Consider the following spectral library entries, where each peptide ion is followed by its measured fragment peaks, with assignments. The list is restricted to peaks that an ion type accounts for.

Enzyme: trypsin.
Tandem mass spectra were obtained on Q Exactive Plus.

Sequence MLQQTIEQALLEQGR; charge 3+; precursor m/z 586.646
157.134 6.1 (internal AL-CO)
175.119 6.5 (y1)
185.128 8.0 (internal AL)
200.102 2.8 (internal QA)
215.138 3.8 (internal TI)
217.137 8.3 (a2)
232.141 5.3 (y2)
240.098 14.9 (internal EQ-H2O)
242.148 3.2 (internal LQ)
243.134 6.9 (internal IE)
245.131 4.0 (b2)
257.125 5.1 (internal QQ)
258.108 7.3 (internal EQ)
343.171 3.6 (y3-NH3)
360.199 23.8 (y3)
370.207 2.8 (internal LQQ)
373.189 4.6 (b3)
448.752 5.1 (y8-H2O^2)
471.231 7.3 (y4-H2O)
489.242 70.1 (y4)
501.251 5.5 (b4)
584.287 13.8 (b5-H2O)
602.325 100.0 (y5)
697.366 12.7 (b6-H2O)
715.407 60.3 (y6)
786.447 41.3 (y7)
844.418 7.6 (b7)
897.471 3.5 (y8-NH3)
914.504 13.0 (y8)
972.492 6.5 (b8)
1025.523 4.0 (b9-H2O)
1043.526 28.0 (b9)
Certainty: high, 99%

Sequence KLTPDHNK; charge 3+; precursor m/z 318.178
70.066 10.0 (immonium P)
74.061 100.0 (y1^2)
84.082 78.3 (immonium K-NH3)
86.097 12.9 (immonium L/I)
88.040 2.3 (immonium D)
101.108 2.3 (a1)
110.072 8.1 (immonium H)
129.103 23.4 (y1-H2O)
130.087 4.8 (y1-NH3)
131.082 18.3 (y2^2)
147.113 11.9 (y1)
199.612 2.2 (y3^2)
257.123 3.2 (y4^2)
261.156 3.9 (y2)
326.210 2.4 (b3-NH3)
398.215 4.4 (y3)
513.241 2.2 (y4)
610.294 16.8 (y5)
Certainty: fairly high, 95%

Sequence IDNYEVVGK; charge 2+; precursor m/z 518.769
129.102 53.7 (y1-H2O)
130.086 10.7 (y1-NH3)
136.076 9.5 (immonium Y)
147.113 20.0 (y1)
201.123 26.1 (a2)
204.134 26.1 (y2)
229.118 28.9 (b2)
303.203 18.8 (y3)
402.270 10.1 (y4)
506.223 8.5 (b4)
531.313 11.5 (y5)
808.416 57.2 (y7)
923.446 100.0 (y8)
Certainty: high, 99%

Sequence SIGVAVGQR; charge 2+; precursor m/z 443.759
72.082 16.9 (immonium V)
84.045 2.5 (immonium Q-NH3)
86.097 38.3 (immonium L/I)
101.071 1.5 (immonium Q)
112.087 1.7 (immonium R-NH3)
129.102 18.0 (internal GV-CO)
143.118 3.2 (internal IG-CO)
157.097 3.0 (internal GV)
158.093 1.3 (y1-NH3)
171.113 3.1 (internal IG)
173.129 100.0 (a2)
175.119 7.2 (y1)
183.113 1.9 (b2-H2O)
186.088 1.7 (internal GQ)
201.123 25.0 (b2)
228.135 3.6 (internal GVA)
258.145 18.0 (b3)
270.180 1.2 (internal IGV)
329.218 5.8 (a4)
343.173 2.3 (y3-NH3)
357.213 1.4 (b4)
360.199 10.3 (y3)
459.268 11.6 (y4)
530.305 44.2 (y5)
629.374 6.5 (y6)
669.371 1.5 (y7-NH3)
686.394 99.2 (y7)
Certainty: high, 99%

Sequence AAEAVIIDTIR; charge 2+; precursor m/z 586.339
84.045 8.3 (immonium E-H2O)
86.097 100.0 (immonium L/I)
102.055 12.6 (immonium E)
115.087 15.8 (a2)
143.081 31.2 (b2)
143.118 9.3 (internal AV-CO)
171.112 15.9 (internal AV)
173.092 6.9 (internal AE-CO)
175.119 20.0 (y1)
183.076 4.7 (internal AE-H2O)
185.165 22.9 (internal VI-CO)
197.128 4.7 (internal TI-H2O)
199.180 35.3 (internal II-CO)
201.087 14.7 (internal AE)
213.159 9.7 (internal VI)
215.139 4.7 (internal TI)
227.175 10.3 (internal II)
244.130 4.6 (a3)
272.123 25.1 (b3)
288.202 7.8 (y2)
343.160 26.9 (b4)
389.250 8.6 (y3)
414.234 8.5 (a5)
442.229 7.3 (b5)
504.274 12.4 (y4)
617.364 35.1 (y5)
730.445 87.8 (y6)
829.516 28.7 (y7)
900.552 20.7 (y8)
1029.588 11.9 (y9)
Certainty: high, 99%